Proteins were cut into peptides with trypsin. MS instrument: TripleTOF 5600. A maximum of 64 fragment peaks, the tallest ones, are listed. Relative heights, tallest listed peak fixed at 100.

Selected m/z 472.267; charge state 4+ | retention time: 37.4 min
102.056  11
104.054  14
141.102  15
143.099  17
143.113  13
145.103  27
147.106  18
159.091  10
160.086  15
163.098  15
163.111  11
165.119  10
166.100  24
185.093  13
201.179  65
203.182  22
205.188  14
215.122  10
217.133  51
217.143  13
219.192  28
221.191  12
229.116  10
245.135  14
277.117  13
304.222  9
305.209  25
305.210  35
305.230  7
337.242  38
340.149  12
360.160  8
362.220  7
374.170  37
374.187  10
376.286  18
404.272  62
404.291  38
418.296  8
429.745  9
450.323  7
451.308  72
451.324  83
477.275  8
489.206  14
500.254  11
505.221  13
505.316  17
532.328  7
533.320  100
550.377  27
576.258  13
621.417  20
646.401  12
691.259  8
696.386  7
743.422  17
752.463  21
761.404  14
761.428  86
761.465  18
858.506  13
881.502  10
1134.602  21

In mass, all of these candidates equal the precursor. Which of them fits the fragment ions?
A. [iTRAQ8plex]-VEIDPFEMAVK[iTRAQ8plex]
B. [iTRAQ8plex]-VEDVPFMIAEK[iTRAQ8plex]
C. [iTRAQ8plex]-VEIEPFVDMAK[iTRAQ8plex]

A: [iTRAQ8plex]-VEIDPFEMAVK[iTRAQ8plex]. Ion types: b and y; matched: 9 for A, 2 for B and 3 for C.

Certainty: high
Ions assigned:
  104.054 imm. M
  305.210 whole tag
  374.170 int PFE
  376.286 a1+
  404.272 b1+
  451.324 y1+
  505.316 a2+
  533.320 b2+
  550.377 y2+
  621.417 y3+
  646.401 b3+
  743.422 b4-H2O+
  752.463 y4+
  761.428 b4+
  881.502 y5+
  1134.602 b7+